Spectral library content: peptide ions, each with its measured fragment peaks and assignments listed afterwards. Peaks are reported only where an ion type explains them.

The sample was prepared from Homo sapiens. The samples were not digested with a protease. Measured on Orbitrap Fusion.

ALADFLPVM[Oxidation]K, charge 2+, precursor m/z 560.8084
490.270 9999 <y4+>; 157.134 7192 <a2+>; 426.272 6406 <y4-CH4SO+>; 185.129 4028 <b2+>; 872.489 3440 <y8-CH4SO+>; 936.487 2719 <y8+>; 294.148 2658 <y2+>; 603.354 1830 <y5+>; 801.452 1783 <y7-CH4SO+>; 344.164 1703 <int PVM[Oxidation]>
334.140 1654 <int ADF>; 865.451 1648 <y7+>; 120.081 1316 <immonium F>; 750.423 1181 <y6+>; 230.150 1059 <y2-CH4SO+>; 686.425 1007 <y6-CH4SO+>; 539.356 890 <y5-CH4SO+>; 447.224 669 <int LADF>; 197.129 617 <int PV>; 472.259 558 <y4-H2O+>
393.217 507 <y3+>; 256.166 437 <b3+>; 169.134 424 <int PV-CO>; 263.103 421 <int DF>; 300.156 412 <int LAD>; 371.193 388 <b4+>; 276.138 385 <y2-H2O+>; 376.187 368 <y3-NH3+>; 129.102 367 <y1-H2O+>; 261.160 339 <int FL>
187.072 338 <int AD>; 233.165 323 <int FL-CO>; 473.239 312 <y4-NH3+>; 518.261 308 <b5+>; 235.108 269 <int DF-CO>; 147.113 256 <y1+>; 329.219 218 <y3-CH4SO+>; 130.086 170 <y1-NH3+>; 358.212 165 <int FLP>; 159.077 157 <int AD-CO>
516.283 124 <y9-H2O++>; 310.212 112 <int LPV>
Probability: 99%